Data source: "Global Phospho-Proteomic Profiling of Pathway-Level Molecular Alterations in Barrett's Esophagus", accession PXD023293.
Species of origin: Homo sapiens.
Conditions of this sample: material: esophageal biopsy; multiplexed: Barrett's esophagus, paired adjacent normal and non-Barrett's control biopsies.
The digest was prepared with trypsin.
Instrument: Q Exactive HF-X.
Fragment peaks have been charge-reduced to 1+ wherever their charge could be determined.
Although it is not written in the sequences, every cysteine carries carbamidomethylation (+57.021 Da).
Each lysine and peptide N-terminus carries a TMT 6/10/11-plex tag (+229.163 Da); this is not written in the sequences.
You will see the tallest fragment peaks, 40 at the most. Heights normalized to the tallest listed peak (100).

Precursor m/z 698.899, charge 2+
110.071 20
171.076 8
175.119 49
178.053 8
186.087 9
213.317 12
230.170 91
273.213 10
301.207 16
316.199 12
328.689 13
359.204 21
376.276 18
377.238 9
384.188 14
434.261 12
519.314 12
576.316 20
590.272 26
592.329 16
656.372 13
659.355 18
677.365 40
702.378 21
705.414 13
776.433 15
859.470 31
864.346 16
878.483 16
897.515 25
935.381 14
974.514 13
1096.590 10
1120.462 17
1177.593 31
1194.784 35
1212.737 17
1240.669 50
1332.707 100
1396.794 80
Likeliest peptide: AFAHLQVPER (confident)
Mods: only the fixed ones
Chemical formula: C61[13C]4H102N17[15N]O16
Theoretical neutral mass: 1395.7826 Da
Explained intensity: 37%
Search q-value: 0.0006
Neutral mass: 1395.783 Da
Order taken from the database: F2-A3, L5-Q6, V7-E9
Marked peaks:
110.071,H immonium
175.119,y1
230.170,intact tag
273.213,a1
301.207,b1
384.188,y3-NH3
519.314,b3
656.372,b4
878.483,y7
897.515,b6
1096.590,y9
1396.794,p